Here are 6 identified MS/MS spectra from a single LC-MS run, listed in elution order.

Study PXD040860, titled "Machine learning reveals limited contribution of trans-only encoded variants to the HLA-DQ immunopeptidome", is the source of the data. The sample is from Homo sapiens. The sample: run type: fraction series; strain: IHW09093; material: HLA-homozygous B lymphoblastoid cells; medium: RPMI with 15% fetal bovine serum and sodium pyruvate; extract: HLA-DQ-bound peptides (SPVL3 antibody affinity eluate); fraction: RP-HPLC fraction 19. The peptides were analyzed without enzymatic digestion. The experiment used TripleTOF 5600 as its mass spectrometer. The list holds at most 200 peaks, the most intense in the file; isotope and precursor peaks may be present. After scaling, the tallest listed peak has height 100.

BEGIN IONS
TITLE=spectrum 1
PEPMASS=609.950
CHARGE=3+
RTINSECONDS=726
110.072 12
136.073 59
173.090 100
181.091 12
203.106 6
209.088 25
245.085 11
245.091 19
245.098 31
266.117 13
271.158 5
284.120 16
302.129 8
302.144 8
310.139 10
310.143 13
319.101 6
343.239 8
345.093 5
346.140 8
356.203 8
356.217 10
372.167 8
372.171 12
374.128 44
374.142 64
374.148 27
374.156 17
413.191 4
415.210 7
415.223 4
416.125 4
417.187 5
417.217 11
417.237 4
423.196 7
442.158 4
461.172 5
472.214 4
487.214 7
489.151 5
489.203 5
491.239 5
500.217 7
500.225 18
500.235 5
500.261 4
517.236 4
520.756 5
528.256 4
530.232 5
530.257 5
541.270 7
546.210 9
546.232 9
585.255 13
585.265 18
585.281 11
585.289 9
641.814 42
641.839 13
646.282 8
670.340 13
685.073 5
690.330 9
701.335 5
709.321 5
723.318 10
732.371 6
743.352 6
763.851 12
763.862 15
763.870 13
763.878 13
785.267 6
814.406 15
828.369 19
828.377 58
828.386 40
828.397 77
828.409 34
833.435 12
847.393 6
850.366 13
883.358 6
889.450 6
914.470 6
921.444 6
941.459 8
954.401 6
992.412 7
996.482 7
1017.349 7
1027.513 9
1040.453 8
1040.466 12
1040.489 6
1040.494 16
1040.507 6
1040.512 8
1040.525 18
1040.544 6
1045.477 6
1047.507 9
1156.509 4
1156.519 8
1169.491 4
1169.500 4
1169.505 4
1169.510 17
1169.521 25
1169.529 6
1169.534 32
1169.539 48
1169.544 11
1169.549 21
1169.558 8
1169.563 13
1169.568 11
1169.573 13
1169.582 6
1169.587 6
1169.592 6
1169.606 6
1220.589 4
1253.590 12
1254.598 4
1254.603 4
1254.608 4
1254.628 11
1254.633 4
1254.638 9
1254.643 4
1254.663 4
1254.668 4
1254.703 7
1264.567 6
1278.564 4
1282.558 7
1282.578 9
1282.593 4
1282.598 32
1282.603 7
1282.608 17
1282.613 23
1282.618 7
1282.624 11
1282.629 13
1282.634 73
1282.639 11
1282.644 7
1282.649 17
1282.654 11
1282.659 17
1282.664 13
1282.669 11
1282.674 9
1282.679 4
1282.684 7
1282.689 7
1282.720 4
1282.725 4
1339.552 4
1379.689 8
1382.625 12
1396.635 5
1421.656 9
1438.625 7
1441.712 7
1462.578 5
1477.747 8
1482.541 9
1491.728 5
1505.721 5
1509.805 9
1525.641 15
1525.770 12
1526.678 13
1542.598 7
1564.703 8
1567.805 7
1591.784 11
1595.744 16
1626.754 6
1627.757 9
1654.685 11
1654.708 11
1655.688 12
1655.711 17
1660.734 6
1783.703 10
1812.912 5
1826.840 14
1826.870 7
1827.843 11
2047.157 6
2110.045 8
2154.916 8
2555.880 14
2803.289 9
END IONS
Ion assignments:
imm H: 110.07
imm Y: 136.07
y2: 173.09
y3-H2O: 284.12
y3: 302.13
b3: 372.17
int(PM[Oxidation]E): 374.14
int(EIPM[Oxidation]): 487.21
b4: 500.23
b9^2: 520.76
int(PRTAD): 541.27
y5: 546.23
b10^2: 585.27
b11^2: 641.81
b12^2: 690.33
b13^2: 763.85
b14^2: 828.38
b9: 1040.49
b10: 1169.53
a11: 1254.63
b11-H2O: 1264.57
b11: 1282.61
b12: 1379.69
y13-H2O: 1438.63
b13: 1526.68
a14: 1627.76
b14: 1655.71
precursor: 1827.84
Match: YAHQPRTADEIPM[Oxidation]EPG
Assignment confidence: 0.99
Elemental formula: C78H118N22O27S

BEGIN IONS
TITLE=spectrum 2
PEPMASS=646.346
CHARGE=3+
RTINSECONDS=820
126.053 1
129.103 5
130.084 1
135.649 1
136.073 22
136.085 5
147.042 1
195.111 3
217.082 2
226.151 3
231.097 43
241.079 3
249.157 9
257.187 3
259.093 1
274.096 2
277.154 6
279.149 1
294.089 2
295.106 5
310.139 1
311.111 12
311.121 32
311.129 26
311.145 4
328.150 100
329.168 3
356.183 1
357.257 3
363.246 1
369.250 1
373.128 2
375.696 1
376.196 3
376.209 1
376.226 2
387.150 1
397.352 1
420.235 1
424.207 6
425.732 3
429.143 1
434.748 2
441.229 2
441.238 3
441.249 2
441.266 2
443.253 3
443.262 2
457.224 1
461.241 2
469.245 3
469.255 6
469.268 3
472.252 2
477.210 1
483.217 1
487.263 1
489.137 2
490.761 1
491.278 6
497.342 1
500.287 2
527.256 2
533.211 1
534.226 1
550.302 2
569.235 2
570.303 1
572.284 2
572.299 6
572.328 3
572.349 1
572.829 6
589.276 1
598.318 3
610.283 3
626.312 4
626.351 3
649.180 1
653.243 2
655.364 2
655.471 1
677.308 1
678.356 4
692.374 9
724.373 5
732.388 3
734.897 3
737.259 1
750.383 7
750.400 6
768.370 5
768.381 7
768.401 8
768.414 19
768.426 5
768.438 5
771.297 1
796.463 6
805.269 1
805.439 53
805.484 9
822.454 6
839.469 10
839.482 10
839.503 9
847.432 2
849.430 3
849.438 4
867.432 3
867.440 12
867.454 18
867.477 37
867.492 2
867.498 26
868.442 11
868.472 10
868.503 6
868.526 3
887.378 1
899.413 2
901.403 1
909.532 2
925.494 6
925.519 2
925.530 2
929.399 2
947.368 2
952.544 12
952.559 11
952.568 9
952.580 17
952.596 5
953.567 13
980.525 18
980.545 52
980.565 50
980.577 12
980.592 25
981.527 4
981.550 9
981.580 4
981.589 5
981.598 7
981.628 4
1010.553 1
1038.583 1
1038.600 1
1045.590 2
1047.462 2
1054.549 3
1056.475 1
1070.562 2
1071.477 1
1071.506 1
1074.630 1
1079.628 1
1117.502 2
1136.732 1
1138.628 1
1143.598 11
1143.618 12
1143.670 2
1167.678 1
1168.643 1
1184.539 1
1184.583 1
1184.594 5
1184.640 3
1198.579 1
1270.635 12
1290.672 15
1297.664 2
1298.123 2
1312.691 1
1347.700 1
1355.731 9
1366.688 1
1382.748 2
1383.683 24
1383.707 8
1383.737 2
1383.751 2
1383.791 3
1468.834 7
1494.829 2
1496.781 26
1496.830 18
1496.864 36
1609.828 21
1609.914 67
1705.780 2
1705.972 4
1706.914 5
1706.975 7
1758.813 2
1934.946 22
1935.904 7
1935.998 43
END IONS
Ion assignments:
y2: 231.10
y3-H2O: 310.14
y3: 328.15
int(GEEA): 387.15
y4: 441.24
b4: 443.25
b10-NH3^2: 527.26
b5: 572.30
y12-NH3^2: 626.31
b13^2: 692.37
b15-H2O^2: 796.46
b15^2: 805.44
y8-H2O: 849.44
b8-NH3: 867.45
y8: 867.48
b10: 1070.56
b12: 1270.64
y13-H2O: 1347.70
a13: 1355.73
b13-NH3: 1366.69
b13: 1383.71
b14: 1496.78
y15: 1609.83
b15: 1609.91
b16: 1706.91
Match: AKKDEPKSGEEALIIPPD
Assignment confidence: 0.99
Elemental formula: C85H141N21O30

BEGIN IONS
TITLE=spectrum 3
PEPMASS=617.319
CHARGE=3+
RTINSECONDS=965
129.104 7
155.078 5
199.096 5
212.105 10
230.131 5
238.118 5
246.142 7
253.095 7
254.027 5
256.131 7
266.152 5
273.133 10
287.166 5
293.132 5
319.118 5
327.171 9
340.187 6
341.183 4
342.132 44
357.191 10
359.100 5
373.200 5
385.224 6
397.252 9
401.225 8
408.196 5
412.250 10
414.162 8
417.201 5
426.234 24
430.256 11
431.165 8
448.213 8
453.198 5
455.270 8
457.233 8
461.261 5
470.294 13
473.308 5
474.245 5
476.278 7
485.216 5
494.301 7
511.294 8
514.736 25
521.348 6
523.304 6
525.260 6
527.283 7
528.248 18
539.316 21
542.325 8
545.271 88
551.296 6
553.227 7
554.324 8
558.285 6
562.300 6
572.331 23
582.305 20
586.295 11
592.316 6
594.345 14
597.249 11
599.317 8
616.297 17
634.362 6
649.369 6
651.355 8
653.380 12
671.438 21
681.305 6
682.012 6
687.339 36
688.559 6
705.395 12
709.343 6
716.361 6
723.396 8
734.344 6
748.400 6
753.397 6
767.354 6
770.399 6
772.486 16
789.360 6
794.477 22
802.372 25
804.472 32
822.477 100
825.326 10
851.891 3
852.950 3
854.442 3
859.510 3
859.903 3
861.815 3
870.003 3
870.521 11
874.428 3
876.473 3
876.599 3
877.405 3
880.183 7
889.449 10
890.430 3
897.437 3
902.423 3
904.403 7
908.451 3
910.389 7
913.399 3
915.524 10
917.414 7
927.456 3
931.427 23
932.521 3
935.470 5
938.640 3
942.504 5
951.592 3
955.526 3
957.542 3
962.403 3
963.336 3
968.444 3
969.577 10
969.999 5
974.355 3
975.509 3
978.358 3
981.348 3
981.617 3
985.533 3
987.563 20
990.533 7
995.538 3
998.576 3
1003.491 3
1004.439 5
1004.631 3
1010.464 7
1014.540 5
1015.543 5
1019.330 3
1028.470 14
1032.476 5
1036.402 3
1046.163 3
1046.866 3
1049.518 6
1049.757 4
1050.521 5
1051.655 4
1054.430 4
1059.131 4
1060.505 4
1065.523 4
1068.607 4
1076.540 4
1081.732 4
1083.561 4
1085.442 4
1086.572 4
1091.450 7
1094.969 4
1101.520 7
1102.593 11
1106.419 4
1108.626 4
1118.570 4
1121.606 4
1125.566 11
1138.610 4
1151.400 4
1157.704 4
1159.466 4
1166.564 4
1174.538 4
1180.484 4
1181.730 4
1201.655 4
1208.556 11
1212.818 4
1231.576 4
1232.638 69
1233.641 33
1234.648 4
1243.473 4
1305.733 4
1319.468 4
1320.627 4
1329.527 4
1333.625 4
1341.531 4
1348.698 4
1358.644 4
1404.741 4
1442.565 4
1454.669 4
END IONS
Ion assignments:
int(PGT-H2O): 238.12
int(PGT): 256.13
y5^2: 273.13
int(PGTA): 327.17
int(PED): 342.13
int(PGTAV): 426.23
y4: 448.21
y10^2: 514.74
y5-NH3: 528.25
b6: 539.32
y5: 545.27
y7: 687.34
b8-H2O: 705.40
b8: 723.40
a9: 794.48
y8: 802.37
b9-H2O: 804.47
b9: 822.48
y18-H2O^2: 859.90
y9-H2O: 913.40
y9: 931.43
y10-H2O: 1010.46
y10: 1028.47
Match: LPGTAVPSVPEDAAPASRD
Assignment confidence: 0.90
Elemental formula: C79H128N22O29

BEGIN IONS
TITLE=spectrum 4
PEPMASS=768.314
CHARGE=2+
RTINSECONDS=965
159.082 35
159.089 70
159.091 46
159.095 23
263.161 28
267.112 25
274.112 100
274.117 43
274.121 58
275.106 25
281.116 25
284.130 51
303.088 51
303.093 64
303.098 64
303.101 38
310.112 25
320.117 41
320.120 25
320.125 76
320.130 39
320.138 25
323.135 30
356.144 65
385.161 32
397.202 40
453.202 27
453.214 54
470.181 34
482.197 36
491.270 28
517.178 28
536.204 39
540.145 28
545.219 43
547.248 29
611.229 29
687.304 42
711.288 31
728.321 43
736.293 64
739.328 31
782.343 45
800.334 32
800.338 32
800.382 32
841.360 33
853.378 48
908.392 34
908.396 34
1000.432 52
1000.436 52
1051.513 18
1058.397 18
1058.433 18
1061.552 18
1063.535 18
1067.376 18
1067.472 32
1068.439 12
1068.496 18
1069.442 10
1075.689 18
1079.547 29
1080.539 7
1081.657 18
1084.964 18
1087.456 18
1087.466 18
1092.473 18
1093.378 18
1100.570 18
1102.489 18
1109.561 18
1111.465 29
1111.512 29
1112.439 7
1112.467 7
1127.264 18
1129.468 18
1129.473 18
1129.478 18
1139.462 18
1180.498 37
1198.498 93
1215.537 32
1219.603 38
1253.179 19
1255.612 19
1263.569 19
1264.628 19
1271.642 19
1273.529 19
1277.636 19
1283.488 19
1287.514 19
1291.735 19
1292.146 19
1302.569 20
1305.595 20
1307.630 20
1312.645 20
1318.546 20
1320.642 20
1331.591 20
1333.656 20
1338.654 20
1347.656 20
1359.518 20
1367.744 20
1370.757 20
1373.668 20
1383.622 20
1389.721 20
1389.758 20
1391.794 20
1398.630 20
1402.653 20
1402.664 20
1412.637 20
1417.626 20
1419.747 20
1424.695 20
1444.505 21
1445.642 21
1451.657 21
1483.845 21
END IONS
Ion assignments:
b2: 159.08
imm W: 159.09
y2: 320.13
int(PEE): 356.14
b5-NH3: 482.20
y4: 536.20
b6-NH3: 611.23
b7-H2O: 711.29
y6: 736.29
b8-H2O: 782.34
b8: 800.34
b9-H2O: 853.38
y8: 908.39
b10: 1000.43
b11-H2O: 1111.47
b11-NH3: 1112.44
b11-H2O isotope: 1112.47
b11: 1129.48
b12-H2O: 1198.50
y12-H2O: 1359.52
Match: GTNPEETAAEESWD
Assignment confidence: 0.90
Elemental formula: C63H90N16O29

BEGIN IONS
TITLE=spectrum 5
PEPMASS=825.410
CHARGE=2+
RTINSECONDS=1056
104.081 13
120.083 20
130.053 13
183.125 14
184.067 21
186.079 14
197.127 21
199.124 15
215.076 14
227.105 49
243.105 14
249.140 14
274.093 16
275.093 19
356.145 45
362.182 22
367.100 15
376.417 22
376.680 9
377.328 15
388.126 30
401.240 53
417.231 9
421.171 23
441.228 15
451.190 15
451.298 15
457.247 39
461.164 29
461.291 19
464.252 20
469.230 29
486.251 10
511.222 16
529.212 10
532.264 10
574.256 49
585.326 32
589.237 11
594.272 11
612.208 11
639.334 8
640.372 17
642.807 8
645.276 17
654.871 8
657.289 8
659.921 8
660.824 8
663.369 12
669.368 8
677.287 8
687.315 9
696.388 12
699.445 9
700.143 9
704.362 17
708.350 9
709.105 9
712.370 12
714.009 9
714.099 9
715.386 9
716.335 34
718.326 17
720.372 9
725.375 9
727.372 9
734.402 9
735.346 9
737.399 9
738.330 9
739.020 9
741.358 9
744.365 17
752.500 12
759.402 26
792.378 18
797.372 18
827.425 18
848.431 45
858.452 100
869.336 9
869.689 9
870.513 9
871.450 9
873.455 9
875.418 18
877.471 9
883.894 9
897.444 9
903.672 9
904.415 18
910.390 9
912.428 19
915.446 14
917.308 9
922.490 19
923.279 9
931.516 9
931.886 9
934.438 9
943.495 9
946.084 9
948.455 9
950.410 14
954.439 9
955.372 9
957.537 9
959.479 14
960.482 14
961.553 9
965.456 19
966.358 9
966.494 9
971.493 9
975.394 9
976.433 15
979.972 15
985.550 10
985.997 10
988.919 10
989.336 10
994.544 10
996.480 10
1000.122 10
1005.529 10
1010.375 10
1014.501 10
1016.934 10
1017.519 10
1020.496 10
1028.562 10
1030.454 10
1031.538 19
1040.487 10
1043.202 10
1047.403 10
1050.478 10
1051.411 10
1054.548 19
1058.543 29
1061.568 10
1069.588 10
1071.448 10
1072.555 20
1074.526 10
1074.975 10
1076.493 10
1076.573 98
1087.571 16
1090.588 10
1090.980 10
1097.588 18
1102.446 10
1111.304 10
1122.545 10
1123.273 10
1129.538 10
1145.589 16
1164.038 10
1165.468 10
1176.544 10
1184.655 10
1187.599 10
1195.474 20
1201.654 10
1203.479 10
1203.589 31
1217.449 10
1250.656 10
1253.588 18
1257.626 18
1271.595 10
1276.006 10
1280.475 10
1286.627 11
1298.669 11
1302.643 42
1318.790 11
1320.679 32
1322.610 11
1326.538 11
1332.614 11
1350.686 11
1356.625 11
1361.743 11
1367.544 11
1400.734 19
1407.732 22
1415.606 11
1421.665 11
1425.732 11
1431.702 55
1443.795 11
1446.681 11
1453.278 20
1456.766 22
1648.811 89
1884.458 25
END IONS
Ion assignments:
imm F: 120.08
int(GGQ): 243.11
int(PEE): 356.15
int(PEEI): 469.23
b6-NH3: 511.22
y5: 574.26
b13-H2O^2: 642.81
b14^2: 716.34
y15-NH3^2: 759.40
y7: 792.38
b9: 858.45
y8-H2O: 875.42
b10: 1005.53
b11-H2O: 1058.54
b11: 1076.57
y10: 1122.55
y11: 1250.66
b13: 1302.64
y14: 1421.67
b14: 1431.70
Match: DIGGGQTKTFAPEEIS
Assignment confidence: 0.90
Elemental formula: C71H112N18O27

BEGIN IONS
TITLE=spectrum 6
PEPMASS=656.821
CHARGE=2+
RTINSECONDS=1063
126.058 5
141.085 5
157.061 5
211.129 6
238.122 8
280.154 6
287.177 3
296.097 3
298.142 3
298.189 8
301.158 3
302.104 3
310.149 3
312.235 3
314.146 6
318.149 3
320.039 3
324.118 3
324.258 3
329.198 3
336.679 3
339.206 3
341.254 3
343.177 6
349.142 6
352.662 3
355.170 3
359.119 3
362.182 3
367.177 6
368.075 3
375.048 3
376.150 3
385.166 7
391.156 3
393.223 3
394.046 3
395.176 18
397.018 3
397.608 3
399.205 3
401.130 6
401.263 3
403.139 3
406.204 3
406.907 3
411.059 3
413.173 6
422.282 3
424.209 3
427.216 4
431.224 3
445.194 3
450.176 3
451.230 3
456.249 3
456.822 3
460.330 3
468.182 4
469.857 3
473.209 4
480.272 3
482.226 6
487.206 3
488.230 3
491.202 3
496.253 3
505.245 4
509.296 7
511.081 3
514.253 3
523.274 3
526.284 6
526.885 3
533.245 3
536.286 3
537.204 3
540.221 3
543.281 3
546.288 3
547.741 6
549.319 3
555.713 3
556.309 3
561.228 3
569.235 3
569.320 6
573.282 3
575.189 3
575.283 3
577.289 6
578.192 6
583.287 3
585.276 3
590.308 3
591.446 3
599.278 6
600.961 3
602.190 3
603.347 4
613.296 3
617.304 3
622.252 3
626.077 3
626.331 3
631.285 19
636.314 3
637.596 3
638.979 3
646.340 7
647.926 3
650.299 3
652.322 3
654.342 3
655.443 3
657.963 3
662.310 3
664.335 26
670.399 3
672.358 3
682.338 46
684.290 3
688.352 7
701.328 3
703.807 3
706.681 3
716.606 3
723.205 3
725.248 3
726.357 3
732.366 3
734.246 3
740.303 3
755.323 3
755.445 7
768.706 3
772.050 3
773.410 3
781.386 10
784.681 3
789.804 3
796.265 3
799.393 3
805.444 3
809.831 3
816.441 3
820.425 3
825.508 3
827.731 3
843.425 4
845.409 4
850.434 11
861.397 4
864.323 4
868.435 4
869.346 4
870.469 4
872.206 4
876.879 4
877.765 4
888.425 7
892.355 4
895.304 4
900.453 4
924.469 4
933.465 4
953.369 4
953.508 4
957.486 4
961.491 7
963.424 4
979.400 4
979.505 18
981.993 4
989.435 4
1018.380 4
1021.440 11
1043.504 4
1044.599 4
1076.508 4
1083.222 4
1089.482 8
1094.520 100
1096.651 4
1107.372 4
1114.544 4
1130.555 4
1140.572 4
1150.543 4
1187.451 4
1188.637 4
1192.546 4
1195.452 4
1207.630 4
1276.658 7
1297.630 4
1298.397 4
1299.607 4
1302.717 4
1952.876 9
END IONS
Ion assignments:
int(EPA): 298.14
b3: 314.15
int(PAED): 413.17
y4-H2O: 445.19
b5: 482.23
y6-H2O: 613.30
y6: 631.29
b7-H2O: 664.34
b7: 682.34
y7-H2O: 726.36
b9: 850.43
b10-H2O: 961.49
b10: 979.51
b11-H2O: 1076.51
b11: 1094.52
b12: 1207.63
Match: SPEPASLPAEDIS
Assignment confidence: 0.99
Elemental formula: C56H89N13O23